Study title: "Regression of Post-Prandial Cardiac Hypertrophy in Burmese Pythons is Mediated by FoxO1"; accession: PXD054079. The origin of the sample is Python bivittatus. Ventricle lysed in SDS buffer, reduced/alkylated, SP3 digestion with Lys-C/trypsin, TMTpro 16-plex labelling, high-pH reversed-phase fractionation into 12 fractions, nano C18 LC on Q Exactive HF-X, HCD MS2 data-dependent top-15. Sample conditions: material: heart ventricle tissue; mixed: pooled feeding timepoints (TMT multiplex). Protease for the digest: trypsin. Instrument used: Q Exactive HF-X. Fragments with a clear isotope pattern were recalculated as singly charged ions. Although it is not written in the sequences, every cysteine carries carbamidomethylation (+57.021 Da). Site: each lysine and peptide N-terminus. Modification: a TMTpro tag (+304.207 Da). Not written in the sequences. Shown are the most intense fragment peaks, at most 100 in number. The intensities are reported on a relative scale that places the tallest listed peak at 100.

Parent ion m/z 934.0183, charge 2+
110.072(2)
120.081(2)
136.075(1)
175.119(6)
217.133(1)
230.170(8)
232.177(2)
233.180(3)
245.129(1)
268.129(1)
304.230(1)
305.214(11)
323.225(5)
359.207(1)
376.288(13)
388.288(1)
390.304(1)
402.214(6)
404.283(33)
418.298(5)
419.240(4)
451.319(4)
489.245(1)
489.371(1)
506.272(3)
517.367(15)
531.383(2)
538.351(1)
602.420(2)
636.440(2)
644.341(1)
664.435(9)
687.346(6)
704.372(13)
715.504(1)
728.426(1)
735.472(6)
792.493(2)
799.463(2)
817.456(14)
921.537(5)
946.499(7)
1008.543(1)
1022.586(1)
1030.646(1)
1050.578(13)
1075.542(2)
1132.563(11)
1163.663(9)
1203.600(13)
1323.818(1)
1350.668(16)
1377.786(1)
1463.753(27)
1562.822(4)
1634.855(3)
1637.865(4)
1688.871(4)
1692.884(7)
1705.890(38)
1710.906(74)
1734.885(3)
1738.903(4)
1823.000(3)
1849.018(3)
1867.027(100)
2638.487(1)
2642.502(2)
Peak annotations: 120.081 [imm(F)] | 175.119 [y1] | 217.133 [internal PF-CO] | 245.129 [internal PF] | 305.214 [tag ion] | 376.288 [a1] | 402.214 [y3-NH3] | 404.283 [b1] | 419.240 [y3] | 489.245 [y4-NH3] | 489.371 [a2] | 506.272 [y4] | 517.367 [b2] | 636.440 [a3] | 664.435 [b3] | 687.346 [y6-NH3] | 704.372 [y6] | 735.472 [b4] | 792.493 [b5] | 817.456 [y7] | 921.537 [b6] | 946.499 [y8] | 1022.586 [a7] | 1050.578 [b7] | 1075.542 [y9] | 1132.563 [y10] | 1163.663 [b8] | 1203.600 [y11] | 1350.668 [y12] | 1463.753 [y13] | 1867.027 [prec]
Candidate: VLFAGEEIPTSPFR
ID confidence: very strong
Chemical formula: C81[13C]7H136N18[15N]2O24 | Calculated monoisotopic mass: 1866.0212 Da | Precursor error: +0.5 ppm | Share of listed intensity explained: 64% | Bonds covered: 11 of 13 | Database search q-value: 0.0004 | Organism: Python bivittatus | Neutral mass: 1866.022 Da | Residues the ladder does not order: P9-T10, P12-F13